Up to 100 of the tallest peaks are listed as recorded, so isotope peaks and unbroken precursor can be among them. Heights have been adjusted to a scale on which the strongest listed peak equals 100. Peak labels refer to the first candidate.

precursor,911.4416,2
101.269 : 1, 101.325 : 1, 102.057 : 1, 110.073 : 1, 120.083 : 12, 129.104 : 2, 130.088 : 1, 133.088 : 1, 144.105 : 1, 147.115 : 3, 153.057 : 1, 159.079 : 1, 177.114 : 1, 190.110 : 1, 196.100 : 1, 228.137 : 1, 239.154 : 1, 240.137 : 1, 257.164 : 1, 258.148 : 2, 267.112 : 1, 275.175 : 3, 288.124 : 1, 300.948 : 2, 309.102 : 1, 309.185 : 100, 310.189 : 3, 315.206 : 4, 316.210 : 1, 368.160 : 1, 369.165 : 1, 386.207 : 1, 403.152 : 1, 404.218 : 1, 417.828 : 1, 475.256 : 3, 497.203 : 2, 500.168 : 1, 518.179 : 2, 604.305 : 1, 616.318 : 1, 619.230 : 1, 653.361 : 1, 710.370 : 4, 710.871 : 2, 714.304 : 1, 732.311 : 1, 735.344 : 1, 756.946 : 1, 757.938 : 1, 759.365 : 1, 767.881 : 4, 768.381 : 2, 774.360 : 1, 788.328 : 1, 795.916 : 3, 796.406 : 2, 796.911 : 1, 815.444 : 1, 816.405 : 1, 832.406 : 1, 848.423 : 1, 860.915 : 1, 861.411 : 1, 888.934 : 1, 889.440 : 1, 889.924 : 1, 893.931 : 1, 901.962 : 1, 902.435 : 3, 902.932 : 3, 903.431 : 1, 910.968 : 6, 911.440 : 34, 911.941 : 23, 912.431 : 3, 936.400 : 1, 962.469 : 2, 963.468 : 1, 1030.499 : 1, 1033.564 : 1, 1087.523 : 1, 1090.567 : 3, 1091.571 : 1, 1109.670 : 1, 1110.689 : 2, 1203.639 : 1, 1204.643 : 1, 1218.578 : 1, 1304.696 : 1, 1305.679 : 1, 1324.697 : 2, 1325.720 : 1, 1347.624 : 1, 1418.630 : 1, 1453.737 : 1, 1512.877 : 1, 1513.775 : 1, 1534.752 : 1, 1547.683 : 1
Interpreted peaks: {"147.115": "y1 +K", "275.175": "y2 +Q", "404.218": "y3 +E", "475.256": "y4 +A", "604.305": "y5 +E", "735.344": "y6 +M", "848.423": "y7 +L", "962.469": "y8 +N", "1090.567": "y9 +K", "1203.639": "y10 +I", "1304.696": "y11 +T", "710.370": "y12^2+ +D", "1534.752": "y13 +N[Deamidated]", "767.881": "y13^2+", "832.406": "y14^2+ +E", "860.915": "y15^2+ +G", "159.079": "b2 +TG", "288.124": "b3 +E", "403.152": "b4 +N[Deamidated]", "518.179": "b5 +D", "619.230": "b6 +T", "732.311": "b7 +I", "1087.523": "b10 +KNL", "1218.578": "b11 +M", "1347.624": "b12 +E", "1547.683": "b14 +AE", "774.360": "b14^2+", "129.104": "y1-H2O", "130.088": "y1-NH3", "257.164": "y2-H2O", "258.148": "y2-NH3", "386.207": "y3-H2O", "759.365": "y13-NH3^2+", "500.168": "b5-H2O", "714.304": "b7-H2O", "902.435": "p-H2O^2+", "911.440": "p^2+", "102.057": "E immonium", "710.871": "y12^2+ isotope", "768.381": "y13^2+ isotope", "861.411": "y15^2+ isotope", "902.932": "p-H2O^2+ isotope", "903.431": "p-H2O^2+ 2nd isotope", "911.941": "p^2+ isotope", "963.468": "y8 isotope", "1091.571": "y9 isotope", "1204.643": "y10 isotope"}
Suggested sequence: TGEN[Deamidated]DTIKNLMEAEQK 99%
Matched intensity: 42%
Cleavages seen: 15 of 15
Protein's organism: Carnobacterium divergens
Neutral mass: 1820.869 Da

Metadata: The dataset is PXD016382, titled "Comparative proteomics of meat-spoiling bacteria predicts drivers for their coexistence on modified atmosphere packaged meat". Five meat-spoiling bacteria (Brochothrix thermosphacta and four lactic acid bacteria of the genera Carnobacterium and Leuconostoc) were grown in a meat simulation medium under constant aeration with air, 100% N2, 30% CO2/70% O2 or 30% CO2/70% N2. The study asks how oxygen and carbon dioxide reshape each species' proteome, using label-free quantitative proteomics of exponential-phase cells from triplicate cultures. Conditions of this sample: material: bacterial cells; medium: meat simulation medium; time: exponential growth phase. The proteins were cleaved with trypsin. Precursors were fragmented using HCD; instrument: Q Exactive HF-X.